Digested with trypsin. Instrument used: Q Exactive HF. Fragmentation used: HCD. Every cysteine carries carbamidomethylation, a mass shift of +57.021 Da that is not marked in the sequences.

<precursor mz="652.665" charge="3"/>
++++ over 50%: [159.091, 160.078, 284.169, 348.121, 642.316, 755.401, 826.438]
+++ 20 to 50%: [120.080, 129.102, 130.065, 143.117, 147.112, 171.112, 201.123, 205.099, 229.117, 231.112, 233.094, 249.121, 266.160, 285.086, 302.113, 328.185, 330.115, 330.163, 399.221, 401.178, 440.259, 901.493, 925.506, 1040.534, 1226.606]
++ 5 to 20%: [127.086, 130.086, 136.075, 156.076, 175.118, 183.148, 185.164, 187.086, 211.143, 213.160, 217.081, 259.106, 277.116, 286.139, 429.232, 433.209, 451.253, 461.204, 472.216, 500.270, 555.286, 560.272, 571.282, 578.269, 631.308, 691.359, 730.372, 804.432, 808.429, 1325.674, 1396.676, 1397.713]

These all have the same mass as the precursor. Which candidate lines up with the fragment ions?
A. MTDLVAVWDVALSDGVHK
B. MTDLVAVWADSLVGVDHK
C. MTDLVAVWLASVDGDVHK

Option: A; peptide: MTDLVAVWDVALSDGVHK. For the b and y ions, the match counts are 17 for A, 12 for B and 12 for C.

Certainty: almost certain, 99%
Matched peaks: y1-H2O+ 129.10, y1-NH3+ 130.09, VA-CO internal 143.12, y1+ 147.11, Imm-W 159.09, VA internal 171.11, LV-CO internal 185.16, LS internal 201.12, a2+ 205.10, LV internal 213.16, TD internal 217.08, DL internal 229.12, b2+ 233.09, y2-H2O+ 266.16, y2+ 284.17, DVA internal 286.14, WD internal 302.11, DLV internal 328.19, TDL internal 330.16, b3+ 348.12, DLVA internal 399.22, VWD internal 401.18, TDLV internal 429.23, a4+ 433.21, y4+ 440.26, b4+ 461.20, AVWD internal 472.22, y5+ 555.29, b5+ 560.27, b6+ 631.31, y6+ 642.32, b7+ 730.37, y7+ 755.40, y8-H2O+ 808.43, y8+ 826.44, y9+ 925.51, y10+ 1040.53, y11+ 1226.61, y12+ 1325.67